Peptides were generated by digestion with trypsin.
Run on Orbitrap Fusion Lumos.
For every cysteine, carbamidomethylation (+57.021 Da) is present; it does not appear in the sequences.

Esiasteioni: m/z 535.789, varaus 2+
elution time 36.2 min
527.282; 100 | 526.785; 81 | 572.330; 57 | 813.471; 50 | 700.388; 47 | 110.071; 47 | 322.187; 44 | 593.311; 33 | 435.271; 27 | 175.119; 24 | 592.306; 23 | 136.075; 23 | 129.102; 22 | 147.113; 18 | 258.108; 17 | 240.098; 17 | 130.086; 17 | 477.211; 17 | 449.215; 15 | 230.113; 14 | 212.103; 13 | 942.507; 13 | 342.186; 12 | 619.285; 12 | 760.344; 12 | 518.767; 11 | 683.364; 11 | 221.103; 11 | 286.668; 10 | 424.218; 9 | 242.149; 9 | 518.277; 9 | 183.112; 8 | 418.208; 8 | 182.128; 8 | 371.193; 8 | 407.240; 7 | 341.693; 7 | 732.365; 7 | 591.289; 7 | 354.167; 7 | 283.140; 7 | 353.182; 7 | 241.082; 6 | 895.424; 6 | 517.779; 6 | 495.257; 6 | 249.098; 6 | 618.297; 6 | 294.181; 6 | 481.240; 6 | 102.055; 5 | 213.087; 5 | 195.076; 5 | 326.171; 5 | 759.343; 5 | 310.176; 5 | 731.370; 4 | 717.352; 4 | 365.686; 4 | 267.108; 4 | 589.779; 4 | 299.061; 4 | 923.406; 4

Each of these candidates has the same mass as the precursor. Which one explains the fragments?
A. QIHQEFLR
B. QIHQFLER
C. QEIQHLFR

Answer: C
Matched b and y ions by option: 4 for A, 3 for B and 11 for C.

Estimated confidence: near certain, 99%
Matched peaks:
102.06	immonium E
110.07	immonium H
175.12	y1
230.11	a2
240.10	b2-H2O
241.08	b2-NH3
242.15	internal-IQ
258.11	b2
286.67	y4 2+
322.19	y2
342.19	y5-NH3 2+
353.18	b3-H2O
354.17	b3-NH3
371.19	b3
407.24	y6 2+
435.27	y3
481.24	b4-H2O
526.79	prec-H2O 2+
527.28	prec-NH3 2+
572.33	y4
618.30	b5-H2O
619.29	b5-NH3
683.36	y5-NH3
700.39	y5
732.37	b6-NH3
813.47	y6
942.51	y7